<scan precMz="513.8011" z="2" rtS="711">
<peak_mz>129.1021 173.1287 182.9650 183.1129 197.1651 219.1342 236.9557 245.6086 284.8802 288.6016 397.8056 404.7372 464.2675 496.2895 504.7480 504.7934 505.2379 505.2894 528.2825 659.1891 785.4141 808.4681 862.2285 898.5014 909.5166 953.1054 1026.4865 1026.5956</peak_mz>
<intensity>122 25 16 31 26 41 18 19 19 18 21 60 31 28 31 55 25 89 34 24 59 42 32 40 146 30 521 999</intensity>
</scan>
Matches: {"KIKEHATTV": 0.99}
Modifications: none; Molecular formula: C45H79N13O14; Error: +0.7 ppm; Intensity explained: 60%; Protein: GRIP and coiled-coil domain-containing protein 2 (GCC2, Q8IWJ2); Position in protein: 1113-1121; Taxon: Homo sapiens; Residues whose order the peaks leave open: K3-E4, H5-T7
Matched peaks: 219.1342 -> y2 | 528.2825 -> y5 | 785.4141 -> y7 | 898.5014 -> y8 | 808.4681 -> b7 | 404.7372 -> b7(2+) | 909.5166 -> b8 | 504.7934 -> parent-H2O(2+) | 505.2894 -> parent-NH3(2+) | 1026.5956 -> parent

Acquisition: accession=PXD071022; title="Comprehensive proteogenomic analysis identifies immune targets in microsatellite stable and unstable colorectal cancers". The sample analysed here came from Homo sapiens. Conditions of this sample: material: primary tumor tissue (colon); clinical group: colorectal adenocarcinoma; extract: HLA class I peptides (W6/32 immunoprecipitation). There was no protease digestion in this experiment. Source instrument: Orbitrap Ascend.